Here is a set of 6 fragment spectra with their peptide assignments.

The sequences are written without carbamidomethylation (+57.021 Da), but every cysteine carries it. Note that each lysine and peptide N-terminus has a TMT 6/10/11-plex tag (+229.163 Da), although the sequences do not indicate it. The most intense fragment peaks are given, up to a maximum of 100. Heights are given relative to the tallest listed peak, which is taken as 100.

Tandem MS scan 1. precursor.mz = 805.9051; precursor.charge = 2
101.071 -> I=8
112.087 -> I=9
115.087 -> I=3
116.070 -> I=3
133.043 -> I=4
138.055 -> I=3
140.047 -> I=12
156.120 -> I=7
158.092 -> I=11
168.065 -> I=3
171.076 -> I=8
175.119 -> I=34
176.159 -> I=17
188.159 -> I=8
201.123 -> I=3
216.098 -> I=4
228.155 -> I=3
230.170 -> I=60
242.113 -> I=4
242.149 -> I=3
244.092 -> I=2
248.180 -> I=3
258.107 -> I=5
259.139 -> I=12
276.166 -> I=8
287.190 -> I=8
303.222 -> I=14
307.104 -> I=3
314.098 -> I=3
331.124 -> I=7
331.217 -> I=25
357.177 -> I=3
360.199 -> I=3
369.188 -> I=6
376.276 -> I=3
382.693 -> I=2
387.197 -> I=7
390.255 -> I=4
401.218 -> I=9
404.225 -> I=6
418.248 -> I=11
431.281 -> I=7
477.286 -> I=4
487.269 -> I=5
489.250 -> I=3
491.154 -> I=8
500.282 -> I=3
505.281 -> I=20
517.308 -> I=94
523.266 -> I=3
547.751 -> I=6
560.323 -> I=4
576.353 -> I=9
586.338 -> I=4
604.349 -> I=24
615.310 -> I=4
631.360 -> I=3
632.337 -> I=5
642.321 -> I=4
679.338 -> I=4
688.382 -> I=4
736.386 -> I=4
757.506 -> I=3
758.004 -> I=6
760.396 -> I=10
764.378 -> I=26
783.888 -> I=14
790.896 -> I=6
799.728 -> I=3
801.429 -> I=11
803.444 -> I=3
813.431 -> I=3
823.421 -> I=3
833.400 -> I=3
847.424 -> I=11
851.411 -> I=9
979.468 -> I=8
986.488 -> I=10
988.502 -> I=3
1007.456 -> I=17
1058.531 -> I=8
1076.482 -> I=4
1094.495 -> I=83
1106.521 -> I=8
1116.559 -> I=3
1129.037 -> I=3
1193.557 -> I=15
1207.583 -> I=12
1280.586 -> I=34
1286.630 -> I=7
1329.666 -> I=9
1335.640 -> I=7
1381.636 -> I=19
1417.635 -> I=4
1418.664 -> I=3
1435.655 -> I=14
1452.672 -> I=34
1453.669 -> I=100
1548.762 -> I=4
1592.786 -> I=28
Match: TSSVCSQDIQTR, probability 99%
Protein match: Uncharacterized protein (NEMVEDRAFT_v1g209135, A7SA68)
Protein positions: 640-651
Neutral mass: 1609.796 Da
Explained peaks:
y4 517.31
b8 1094.50
cleaved tag 230.17
y11 1280.59
y1 175.12
b5 764.38
b1 331.22
b4 604.35
b3 505.28
y8 1007.46
y10 1193.56
a1 303.22
b9 1207.58
y2-NH3 259.14
b2 418.25
y7 847.42
y1-NH3 158.09
y6 760.40
b6 851.41
a4 576.35
immonium R-NH3 112.09
immonium Q 101.07
int. CSQD 491.15
b7 979.47
y9 1106.52
y2 276.17
y3-NH3 387.20
b10 1335.64
int. SQD 331.12
y3 404.23
y5 632.34
b3-H2O 487.27
a3 477.29
immonium C(cam) 133.04
y5-NH3 615.31
int. SQ 216.10
a5 736.39
b4-H2O 586.34
a2 390.26
b8-H2O 1076.48
int. IQ 242.15
y4-NH3 500.28
a6 823.42
int. QDI 357.18
b6-H2O 833.40
b11-H2O 1418.66
int. QD 244.09

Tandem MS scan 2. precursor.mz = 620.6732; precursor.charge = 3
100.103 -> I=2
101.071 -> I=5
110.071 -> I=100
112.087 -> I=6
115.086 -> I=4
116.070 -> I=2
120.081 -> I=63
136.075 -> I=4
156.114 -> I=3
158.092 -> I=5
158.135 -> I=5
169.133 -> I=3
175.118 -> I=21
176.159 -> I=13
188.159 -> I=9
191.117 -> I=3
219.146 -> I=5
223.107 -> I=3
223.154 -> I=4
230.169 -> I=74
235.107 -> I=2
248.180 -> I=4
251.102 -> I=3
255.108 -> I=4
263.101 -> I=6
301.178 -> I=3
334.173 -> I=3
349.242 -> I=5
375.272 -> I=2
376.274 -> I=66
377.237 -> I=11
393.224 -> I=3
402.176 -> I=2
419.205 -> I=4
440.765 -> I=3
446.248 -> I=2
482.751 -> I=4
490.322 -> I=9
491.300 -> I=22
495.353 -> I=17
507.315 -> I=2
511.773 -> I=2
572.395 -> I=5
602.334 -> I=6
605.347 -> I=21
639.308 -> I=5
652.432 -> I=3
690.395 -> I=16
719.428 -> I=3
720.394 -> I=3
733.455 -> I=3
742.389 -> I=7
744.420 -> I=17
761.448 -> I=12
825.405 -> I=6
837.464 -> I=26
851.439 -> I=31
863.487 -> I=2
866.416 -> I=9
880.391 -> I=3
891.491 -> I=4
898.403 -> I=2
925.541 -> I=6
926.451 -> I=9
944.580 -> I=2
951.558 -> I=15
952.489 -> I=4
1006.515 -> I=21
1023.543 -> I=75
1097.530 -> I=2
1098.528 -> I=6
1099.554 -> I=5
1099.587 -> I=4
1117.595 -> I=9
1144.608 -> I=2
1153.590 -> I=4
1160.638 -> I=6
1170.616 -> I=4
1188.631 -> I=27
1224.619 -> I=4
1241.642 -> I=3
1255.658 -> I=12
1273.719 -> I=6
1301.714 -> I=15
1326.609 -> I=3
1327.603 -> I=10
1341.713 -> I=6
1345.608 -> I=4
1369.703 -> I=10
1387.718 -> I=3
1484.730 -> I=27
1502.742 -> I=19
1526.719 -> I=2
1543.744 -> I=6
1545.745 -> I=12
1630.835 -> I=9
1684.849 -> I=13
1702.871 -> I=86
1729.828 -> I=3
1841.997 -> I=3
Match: FLDRFDFAQDK, probability 99%
Protein match: VWFA domain-containing protein (NEMVEDRAFT_v1g242423, A7S2L7)
Protein positions: 237-247
Neutral mass: 1858.998 Da
Explained peaks:
b6 1023.54
cleaved tag 230.17
y1 376.27
immonium F 120.08
b10 1484.73
y5 837.46
y2 491.30
b3 605.35
b6-NH3 1006.52
b4-NH3 744.42
y4 690.40
y8 1255.66
b4 761.45
b1 377.24
b9 1369.70
b2 490.32
y10++ 742.39
y3-NH3 602.33
immonium R-NH3 112.09
a9 1341.71
immonium Q 101.07
a1 349.24
y7 1099.55
b7 1170.62
y6 952.49
int. DRF 419.21
b7-NH3 1153.59
b5-NH3 891.49
b8-NH3 1224.62
a4 733.46
y3-H2O++ 301.18
b8 1241.64
b5-NH3++ 446.25

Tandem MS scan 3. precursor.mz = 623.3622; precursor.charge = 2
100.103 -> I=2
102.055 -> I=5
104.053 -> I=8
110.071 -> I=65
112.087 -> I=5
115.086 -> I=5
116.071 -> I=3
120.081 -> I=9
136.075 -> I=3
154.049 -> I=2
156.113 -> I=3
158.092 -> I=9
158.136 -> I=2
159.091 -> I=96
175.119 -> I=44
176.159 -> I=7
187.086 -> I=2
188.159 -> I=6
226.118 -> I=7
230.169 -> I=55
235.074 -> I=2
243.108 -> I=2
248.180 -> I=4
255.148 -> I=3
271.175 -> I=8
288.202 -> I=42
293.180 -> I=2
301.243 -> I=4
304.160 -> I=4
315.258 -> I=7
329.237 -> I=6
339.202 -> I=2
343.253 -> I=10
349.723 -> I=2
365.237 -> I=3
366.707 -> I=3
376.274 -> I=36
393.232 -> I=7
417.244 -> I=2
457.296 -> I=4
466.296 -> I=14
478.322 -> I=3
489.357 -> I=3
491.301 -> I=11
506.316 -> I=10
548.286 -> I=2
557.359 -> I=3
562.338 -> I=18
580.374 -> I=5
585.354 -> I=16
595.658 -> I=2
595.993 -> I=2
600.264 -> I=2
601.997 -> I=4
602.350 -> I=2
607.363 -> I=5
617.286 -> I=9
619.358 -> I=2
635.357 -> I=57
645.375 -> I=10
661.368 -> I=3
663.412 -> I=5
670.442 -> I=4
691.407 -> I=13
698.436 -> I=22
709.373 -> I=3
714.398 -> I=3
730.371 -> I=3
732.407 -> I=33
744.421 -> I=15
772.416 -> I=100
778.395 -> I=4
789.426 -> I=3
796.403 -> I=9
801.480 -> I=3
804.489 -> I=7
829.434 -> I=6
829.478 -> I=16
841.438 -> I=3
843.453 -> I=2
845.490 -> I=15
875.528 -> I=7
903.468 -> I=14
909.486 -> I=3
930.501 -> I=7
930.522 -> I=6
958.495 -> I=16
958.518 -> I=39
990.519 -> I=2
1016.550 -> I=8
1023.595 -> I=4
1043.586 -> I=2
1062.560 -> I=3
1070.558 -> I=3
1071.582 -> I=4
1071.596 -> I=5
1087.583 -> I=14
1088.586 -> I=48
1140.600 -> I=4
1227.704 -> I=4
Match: LNQLMELR, probability 99%
Protein match: Uncharacterized protein (NEMVEDRAFT_v1g243714, A7S9A6)
Neutral mass: 1244.710 Da
Explained peaks:
cleaved tag 230.17
y1 175.12
y2 288.20
b6 958.52
b4 698.44
b3 585.35
b5 829.48
y7 903.47
b1 343.25
y1-NH3 158.09
y2-NH3 271.18
immonium M 104.05
a1 315.26
a6 930.52
b7 1071.60
immonium R-NH3 112.09
immonium E 102.06
b2 457.30
a4 670.44
a3 557.36
y6 789.43
a5 801.48
y5 661.37
y4 548.29
y3 417.24

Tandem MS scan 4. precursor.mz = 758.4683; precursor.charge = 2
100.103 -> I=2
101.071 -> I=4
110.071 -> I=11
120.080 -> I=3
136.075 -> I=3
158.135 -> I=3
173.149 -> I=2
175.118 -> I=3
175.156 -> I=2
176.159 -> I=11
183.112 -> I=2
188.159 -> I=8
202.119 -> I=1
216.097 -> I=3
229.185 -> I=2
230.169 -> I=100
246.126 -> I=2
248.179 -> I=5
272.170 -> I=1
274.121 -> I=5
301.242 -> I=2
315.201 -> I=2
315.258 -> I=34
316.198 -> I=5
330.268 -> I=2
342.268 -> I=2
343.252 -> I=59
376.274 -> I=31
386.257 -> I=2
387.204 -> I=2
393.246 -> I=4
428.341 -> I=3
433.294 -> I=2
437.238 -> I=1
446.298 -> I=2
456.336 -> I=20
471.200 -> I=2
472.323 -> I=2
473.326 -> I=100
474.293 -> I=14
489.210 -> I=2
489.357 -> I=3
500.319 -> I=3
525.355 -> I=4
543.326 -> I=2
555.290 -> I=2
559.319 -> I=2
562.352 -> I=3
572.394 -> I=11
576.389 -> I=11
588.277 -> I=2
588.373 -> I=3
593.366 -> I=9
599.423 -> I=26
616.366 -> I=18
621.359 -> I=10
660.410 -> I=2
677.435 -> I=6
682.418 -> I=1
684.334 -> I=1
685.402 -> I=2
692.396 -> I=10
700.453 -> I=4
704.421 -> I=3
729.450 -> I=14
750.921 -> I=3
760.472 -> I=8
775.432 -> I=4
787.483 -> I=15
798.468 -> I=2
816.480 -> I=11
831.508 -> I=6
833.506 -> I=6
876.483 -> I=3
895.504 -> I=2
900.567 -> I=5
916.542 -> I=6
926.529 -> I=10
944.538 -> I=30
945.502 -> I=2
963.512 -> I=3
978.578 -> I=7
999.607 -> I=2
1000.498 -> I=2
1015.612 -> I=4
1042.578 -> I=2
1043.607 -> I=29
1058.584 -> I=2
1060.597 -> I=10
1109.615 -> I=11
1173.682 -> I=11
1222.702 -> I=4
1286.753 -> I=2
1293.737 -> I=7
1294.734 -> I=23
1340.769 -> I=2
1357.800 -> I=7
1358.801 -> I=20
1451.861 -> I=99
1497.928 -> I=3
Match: IICLSQVPK, probability 99%
Protein match: Alanine--tRNA ligase (NEMVEDRAFT_v1g189992, A7SHU9)
Protein positions: 895-903
Neutral mass: 1514.922 Da
Explained peaks:
y2 473.33
cleaved tag 230.17
b1 343.25
a1 315.26
y1 376.27
b6 944.54
b7 1043.61
b2 456.34
b3 616.37
y5 787.48
b4 729.45
y8 1173.68
y3 572.39
b5 816.48
b6-H2O 926.53
y7 1060.60
a6 916.54
int. IC 274.12
y6 900.57
y4 700.45
a7 1015.61
immonium Q 101.07
a3 588.37
a2 428.34
int. SQ 216.10
int. ICL 387.20
b5-H2O 798.47
int. CLSQ 489.21
int. IC-CO 246.13
y7-H2O 1042.58

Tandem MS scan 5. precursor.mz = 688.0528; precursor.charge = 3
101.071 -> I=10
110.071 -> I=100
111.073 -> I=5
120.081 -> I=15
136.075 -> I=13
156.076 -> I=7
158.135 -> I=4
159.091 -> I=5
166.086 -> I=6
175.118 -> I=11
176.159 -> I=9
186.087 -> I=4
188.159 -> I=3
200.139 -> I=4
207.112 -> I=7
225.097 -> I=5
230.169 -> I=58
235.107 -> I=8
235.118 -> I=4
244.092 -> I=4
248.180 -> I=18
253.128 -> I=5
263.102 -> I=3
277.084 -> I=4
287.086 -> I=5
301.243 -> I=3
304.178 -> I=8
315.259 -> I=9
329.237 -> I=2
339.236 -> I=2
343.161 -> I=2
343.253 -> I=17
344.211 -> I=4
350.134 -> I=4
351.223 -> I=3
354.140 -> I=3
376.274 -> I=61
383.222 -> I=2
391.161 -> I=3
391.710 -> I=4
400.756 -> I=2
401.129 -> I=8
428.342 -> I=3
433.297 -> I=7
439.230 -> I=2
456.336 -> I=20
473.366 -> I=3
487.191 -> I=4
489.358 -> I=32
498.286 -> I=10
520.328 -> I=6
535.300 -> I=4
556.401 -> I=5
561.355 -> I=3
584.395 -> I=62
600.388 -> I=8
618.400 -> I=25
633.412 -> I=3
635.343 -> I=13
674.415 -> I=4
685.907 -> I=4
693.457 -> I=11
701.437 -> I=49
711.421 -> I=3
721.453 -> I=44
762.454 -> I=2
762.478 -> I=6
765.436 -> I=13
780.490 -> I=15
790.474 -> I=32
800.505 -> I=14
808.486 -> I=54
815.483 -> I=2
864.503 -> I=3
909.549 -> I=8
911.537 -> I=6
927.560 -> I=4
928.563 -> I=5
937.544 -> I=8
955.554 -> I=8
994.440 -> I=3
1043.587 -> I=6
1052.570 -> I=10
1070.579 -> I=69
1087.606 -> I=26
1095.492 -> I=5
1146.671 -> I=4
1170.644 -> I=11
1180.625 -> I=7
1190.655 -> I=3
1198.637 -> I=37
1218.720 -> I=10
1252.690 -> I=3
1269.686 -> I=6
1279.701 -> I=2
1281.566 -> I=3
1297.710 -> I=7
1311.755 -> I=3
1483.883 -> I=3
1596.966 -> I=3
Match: IIQHSFDQVM(ox)EIK, probability 99%
Protein match: dynamin GTPase (NEMVEDRAFT_v1g191557, A7SN34)
Protein positions: 451-463
Neutral mass: 2061.137 Da
Explained peaks:
immonium H 110.07
b7 1070.58
b3 584.40
y1 376.27
cleaved tag 230.17
b5 808.49
y4-CH4SO 701.44
b4 721.45
b8 1198.64
y2 489.36
b5-H2O 790.47
y3 618.40
b2 456.34
b1 343.25
immonium F 120.08
a5 780.49
y5-CH4SO 800.51
y4 765.44
a4 693.46
a8 1170.64
immonium Q 101.07
b7-H2O 1052.57
a1 315.26
b6-H2O 937.54
b6 955.55
int. SF 235.11
y3-H2O 600.39
b8-H2O 1180.63
int. SF-CO 207.11
b9 1297.71
y7-CH4SO 1043.59
int. HS 225.10
immonium H iso1 111.07
a3 556.40
y6-CH4SO 928.56
int. HSFD 487.19
int. DQ 244.09
a6 927.56
int. SFD 350.13
int. M(ox)E 277.08
y8-CH4SO 1190.66
y5 864.50
int. FD 263.10
int. FDQ 391.16
y4-CH4SO++ 351.22
a2 428.34
y4++ 383.22
b9-H2O 1279.70
int. DQV 343.16

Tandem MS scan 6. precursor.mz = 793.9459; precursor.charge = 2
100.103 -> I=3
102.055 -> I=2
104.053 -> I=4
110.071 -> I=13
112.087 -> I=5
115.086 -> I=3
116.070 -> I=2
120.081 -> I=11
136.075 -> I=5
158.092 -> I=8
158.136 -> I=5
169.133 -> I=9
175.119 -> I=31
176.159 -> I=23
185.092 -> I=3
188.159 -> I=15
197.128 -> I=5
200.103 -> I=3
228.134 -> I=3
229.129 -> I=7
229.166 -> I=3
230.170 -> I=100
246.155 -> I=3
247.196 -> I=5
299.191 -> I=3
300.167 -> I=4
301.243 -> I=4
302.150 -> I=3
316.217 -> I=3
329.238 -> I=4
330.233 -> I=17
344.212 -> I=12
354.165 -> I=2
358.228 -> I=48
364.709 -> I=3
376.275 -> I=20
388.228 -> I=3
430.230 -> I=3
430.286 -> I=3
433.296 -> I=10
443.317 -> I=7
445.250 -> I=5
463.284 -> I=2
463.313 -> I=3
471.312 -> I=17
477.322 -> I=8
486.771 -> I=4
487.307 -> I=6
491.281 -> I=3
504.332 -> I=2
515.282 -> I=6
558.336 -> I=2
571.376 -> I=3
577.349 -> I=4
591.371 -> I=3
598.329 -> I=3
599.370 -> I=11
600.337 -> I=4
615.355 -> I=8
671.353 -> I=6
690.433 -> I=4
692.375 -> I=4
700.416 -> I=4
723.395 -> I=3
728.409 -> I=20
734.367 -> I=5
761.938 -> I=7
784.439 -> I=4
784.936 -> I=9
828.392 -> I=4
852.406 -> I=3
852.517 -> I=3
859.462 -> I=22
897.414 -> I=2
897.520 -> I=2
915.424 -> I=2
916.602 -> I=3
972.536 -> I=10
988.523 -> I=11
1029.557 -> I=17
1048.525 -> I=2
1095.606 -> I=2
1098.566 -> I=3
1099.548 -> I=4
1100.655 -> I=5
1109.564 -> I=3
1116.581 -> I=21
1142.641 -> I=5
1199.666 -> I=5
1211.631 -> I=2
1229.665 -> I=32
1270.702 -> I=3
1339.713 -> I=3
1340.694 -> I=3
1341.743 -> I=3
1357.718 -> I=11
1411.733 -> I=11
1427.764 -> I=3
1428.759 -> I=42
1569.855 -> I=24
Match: QIQEMLGLGAAAR, probability 99%
Protein match: Protein transport protein SEC23 (NEMVEDRAFT_v1g187740, A7SB00)
Protein positions: 200-212
Neutral mass: 1585.877 Da
Explained peaks:
cleaved tag 230.17
b1 358.23
y12 1229.67
y1 175.12
y11 1116.58
b4 728.41
b7 1029.56
b2 471.31
a1 330.23
y10 988.52
b3 599.37
b6 972.54
precursor-H2O++ 784.94
y7 615.36
y1-NH3 158.09
a2 443.32
y2-NH3 229.13
b8 1142.64
b9 1199.67
y5 445.25
immonium R-NH3 112.09
y11-NH3 1099.55
y3-NH3 300.17
immonium M 104.05
a4 700.42
y11-H2O 1098.57
y7-NH3 598.33
y2 246.16
b10 1270.70
y4 388.23
int. GAA 200.10
a3 571.38
int. GLG 228.13
b11 1341.74
immonium E 102.06
y6 558.34

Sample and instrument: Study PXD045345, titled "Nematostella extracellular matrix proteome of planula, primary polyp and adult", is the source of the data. The origin of the sample is Nematostella vectensis. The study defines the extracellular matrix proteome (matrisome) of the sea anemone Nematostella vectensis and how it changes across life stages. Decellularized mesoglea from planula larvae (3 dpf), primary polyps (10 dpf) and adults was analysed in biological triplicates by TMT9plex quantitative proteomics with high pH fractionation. Digestion enzyme: trypsin. Instrument for these spectra: Q Exactive.